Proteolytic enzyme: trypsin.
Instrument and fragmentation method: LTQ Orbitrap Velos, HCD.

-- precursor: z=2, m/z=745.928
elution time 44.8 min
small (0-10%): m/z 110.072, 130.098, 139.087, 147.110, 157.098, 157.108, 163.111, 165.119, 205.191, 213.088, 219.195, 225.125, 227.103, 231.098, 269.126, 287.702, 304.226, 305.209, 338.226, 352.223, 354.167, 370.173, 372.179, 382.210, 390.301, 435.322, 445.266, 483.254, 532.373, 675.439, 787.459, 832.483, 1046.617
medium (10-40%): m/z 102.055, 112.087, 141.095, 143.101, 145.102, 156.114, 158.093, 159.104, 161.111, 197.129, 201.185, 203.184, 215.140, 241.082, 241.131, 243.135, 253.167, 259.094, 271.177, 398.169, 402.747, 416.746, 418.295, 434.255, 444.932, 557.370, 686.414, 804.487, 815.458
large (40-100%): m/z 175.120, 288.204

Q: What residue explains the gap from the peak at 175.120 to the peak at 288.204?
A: That is a gap of 113.084, so it matches leucine or isoleucine (L/I) (residue mass 113.084).

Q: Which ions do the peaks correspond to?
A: 175.120 y1; 288.204 y2; 158.093 y1-NH3; 418.295 b1; 102.055 imm E; 112.087 imm R-NH3; 271.177 y2-NH3; 804.487 a4; 416.746 b4(2+); 557.370 b2-NH3; 686.414 b3-NH3; 815.458 b4-NH3; 305.209 whole tag; 832.483 b4; 354.167 internal EEI-H2O; 157.108 y1-H2O; 390.301 a1; 372.179 internal EEI; 675.439 a3

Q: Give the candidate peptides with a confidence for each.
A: [iTRAQ8plex]-LREEIEELR
Posterior probability: 99%

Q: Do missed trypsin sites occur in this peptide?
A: Yes, 1: after R2.

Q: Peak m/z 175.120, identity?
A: Peak m/z 175.120 -> y1: the last residue (R), charge 1+.

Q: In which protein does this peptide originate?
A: General vesicular transport factor p115 (Uso1, P41542, Rattus norvegicus), residues 735 to 743.